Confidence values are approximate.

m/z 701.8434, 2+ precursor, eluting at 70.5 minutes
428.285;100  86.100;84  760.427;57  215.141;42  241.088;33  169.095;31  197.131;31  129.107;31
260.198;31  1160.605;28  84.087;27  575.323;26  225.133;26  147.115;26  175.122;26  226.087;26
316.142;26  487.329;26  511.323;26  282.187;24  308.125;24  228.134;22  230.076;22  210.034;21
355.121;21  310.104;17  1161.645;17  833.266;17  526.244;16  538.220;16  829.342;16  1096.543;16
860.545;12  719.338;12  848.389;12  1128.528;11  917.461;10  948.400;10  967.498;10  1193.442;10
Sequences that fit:
* IEENNDLM(ox)PAIK, probability 90%
Molecular formula: C59H99N15O22S; Calculated monoisotopic mass: 1401.6810 Da; Precursor mass error: -6.2 ppm; Matched intensity: 25%; Backbone bonds with an ion: 5 of 11; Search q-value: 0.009; Species: Helicobacter pylori; Neutral mass: 1401.672 Da
Fragment annotation: 147.115 -> y1, 260.198 -> y2, 428.285 -> y4, 575.323 -> y5, 917.461 -> y8, 511.323 -> y5-CH4SO, 215.141 -> a2

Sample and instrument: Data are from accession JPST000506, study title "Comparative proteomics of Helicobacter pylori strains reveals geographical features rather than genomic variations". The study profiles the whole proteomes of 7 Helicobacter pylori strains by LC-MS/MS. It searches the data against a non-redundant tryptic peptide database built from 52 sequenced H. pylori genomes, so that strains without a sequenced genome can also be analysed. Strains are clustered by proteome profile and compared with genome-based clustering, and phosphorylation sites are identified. Experimental condition: organism: Helicobacter pylori. Enzyme: trypsin.